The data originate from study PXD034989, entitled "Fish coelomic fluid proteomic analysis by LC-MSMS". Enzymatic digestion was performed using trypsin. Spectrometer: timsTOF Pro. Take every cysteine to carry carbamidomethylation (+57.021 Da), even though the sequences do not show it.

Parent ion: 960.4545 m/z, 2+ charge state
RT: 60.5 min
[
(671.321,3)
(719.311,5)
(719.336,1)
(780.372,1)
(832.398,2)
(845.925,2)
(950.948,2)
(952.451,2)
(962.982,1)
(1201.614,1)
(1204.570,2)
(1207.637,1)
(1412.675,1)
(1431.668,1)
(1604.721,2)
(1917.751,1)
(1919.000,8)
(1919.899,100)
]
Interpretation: SSVSFAHSWVLPAESCR
Reliability: very likely, 90%
Calculated mass: 1918.8996 Da
Error: -2.7 ppm
Explained intensity: 84%
Bonds covered: 6 of 16
Neutral mass: 1918.894 Da
Residues the ladder does not order: S1-S4, S8-V10, P12-R17
Fragment matches: y6 = 719.311 | y7 = 832.398 | y10 = 1204.570 | y11^2+ = 671.321 | y12 = 1412.675 | y13^2+ = 780.372 | b11 = 1201.614 | precursor = 1919.899